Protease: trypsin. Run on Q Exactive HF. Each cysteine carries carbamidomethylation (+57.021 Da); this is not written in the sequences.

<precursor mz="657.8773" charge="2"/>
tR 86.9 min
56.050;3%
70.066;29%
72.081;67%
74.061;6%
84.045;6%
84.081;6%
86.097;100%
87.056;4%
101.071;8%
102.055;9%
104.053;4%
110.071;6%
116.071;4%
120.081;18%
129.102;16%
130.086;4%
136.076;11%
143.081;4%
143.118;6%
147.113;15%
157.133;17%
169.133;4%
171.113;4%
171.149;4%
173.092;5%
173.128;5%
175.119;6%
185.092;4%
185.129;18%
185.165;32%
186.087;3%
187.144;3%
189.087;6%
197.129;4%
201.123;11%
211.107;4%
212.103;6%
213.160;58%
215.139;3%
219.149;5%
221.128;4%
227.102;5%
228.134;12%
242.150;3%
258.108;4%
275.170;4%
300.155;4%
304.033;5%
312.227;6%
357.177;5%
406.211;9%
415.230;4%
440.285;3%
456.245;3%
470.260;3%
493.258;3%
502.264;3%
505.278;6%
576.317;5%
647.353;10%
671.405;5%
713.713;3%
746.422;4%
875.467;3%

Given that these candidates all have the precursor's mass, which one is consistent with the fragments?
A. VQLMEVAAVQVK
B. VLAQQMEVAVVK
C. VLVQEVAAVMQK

Candidate C.

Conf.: confident, 99%
Ions assigned: 72.08 [immonium V], 84.05 [immonium E-H2O], 84.08 [immonium K-NH3], 86.10 [immonium L/I], 101.07 [immonium Q], 102.06 [immonium E], 104.05 [immonium M], 129.10 [y1-H2O], 130.09 [y1-NH3], 143.08 [AA internal], 143.12 [VA-CO internal], 147.11 [y1], 171.11 [VA internal], 185.17 [a2], 213.16 [b2], 228.13 [VQ internal], 242.15 [VAA internal], 258.11 [QE internal], 275.17 [y2], 300.16 [EVA internal], 312.23 [b3], 357.18 [VQE internal], 406.21 [y3], 440.29 [b4], 456.25 [VQEV internal], 470.26 [LVQE internal], 493.26 [y9-H2O²⁺], 502.26 [y9²⁺], 505.28 [y4], 576.32 [y5], 647.35 [y6], 746.42 [y7], 875.47 [y8]